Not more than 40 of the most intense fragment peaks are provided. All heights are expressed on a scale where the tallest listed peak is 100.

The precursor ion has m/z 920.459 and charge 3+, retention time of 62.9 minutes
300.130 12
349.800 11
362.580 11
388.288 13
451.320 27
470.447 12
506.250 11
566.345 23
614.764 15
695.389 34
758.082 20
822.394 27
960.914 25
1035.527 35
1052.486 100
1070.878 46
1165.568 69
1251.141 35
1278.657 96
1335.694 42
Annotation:
internal QNG	300.130
y1	451.320
y2	566.345
y3	695.389
b4	822.394
y6	1035.527
b6	1052.486
b7	1165.568
b8	1278.657
ID: [TMTpro]-MEEQTEILQNGFNPEEDK[TMTpro] (good, 90%)
Intensity explained: 64%
Source protein: Nucleolar protein 11 (NOL11, Q9H8H0)
Taxon: Homo sapiens
Residues whose order the peaks leave open: M1-Q4, T5-E6, Q9-F12, N13-E15

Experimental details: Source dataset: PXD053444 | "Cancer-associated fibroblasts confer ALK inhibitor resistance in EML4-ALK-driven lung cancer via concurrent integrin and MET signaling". The biological material was derived from Homo sapiens. Sample details: run type: fraction series; extract: whole proteome (no phospho-enrichment); tmt channels: vehicle (DMSO) or ALK inhibitor (AL1), monoculture or coculture with fibroblasts, 4 replicates each; fraction: 07. The peptides result from digestion with trypsin. Acquisition was done on Q Exactive.